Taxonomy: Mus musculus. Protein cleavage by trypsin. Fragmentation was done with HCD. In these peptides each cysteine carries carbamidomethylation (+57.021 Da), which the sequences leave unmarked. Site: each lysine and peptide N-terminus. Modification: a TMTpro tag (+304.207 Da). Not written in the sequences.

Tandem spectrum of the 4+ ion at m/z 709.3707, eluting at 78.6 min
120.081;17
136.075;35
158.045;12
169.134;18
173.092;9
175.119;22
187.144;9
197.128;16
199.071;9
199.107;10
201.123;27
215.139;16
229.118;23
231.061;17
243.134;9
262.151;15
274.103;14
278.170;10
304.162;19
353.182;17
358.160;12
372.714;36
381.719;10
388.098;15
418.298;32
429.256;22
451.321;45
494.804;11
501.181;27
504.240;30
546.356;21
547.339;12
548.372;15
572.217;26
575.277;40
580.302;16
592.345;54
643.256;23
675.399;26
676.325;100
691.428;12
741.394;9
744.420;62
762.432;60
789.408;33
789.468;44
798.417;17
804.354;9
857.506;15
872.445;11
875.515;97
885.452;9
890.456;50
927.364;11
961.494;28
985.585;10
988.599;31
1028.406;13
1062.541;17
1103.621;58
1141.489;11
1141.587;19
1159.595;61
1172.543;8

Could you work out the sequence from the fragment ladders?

Charge 4+ and m/z 709.3707 put the neutral mass of the precursor at 2833.454 Da.

Stepping through the y ions from the C-terminus, beginning from water plus a proton (19.018):
y1 175.119: +156.101 = R
y2 304.162: +129.043 = E
y4 504.240: +200.078 = a mass that would fit A + E
y5 575.277: +71.037 = A
y6 676.325: +101.048 = T
y7 789.408: +113.083 = L/I
y8 890.456: +101.048 = T
y9 961.494: +71.038 = A
y10 1062.541: +101.047 = T
y11 1159.595: +97.054 = P
Gap between the last y ion and the whole peptide (MH+): 1674.87 = a gap, left open

b ions in order from the N-terminus, measured from a proton (1.007):
b1 418.298: +417.291 = L/I with the terminal +304.21
b2 546.356: +128.058 = Q
b3 675.399: +129.043 = E
b4 762.432: +87.033 = S
b5 875.515: +113.083 = L/I
b6 988.599: +113.084 = L/I
b7 1103.621: +115.022 = D

b 1103.621 plus y 1159.595 differs from the neutral mass plus two protons by 572.25 = a gap, left open

Putting the steps together: LQESLLD[572.25 Da]PTATLTA[200.078 Da]ER. This is not a full sequence. Leu and Ile weigh the same, so both are written L.

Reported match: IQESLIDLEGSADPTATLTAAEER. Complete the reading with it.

572.25 = LEGSAD (calculated 572.244)
200.078 = AE (calculated 200.080)
The whole peptide comes to 2833.452 Da, against 2833.454 measured.

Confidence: 99%
Explained peaks: int. TA (173.092), y1 (175.119), int. TL-CO (187.144), int. TL-H2O (197.128), int. PT (199.107), int. SL (201.123), int. TL (215.139), int. ID (229.118), int. LE (243.134), int. EGS (274.103), y2 (304.162), int. DLE (358.160), b1 (418.298), y4 (504.240), b2 (546.356), y5 (575.277), y11++ (580.302), b3 (675.399), y6 (676.325), b4-H2O (744.420), b4 (762.432), y7 (789.408), b5-H2O (857.506), y8-H2O (872.445), b5 (875.515), y8 (890.456), y9 (961.494), b6 (988.599), y10 (1062.541), b7 (1103.621), y11-H2O (1141.587), y11 (1159.595)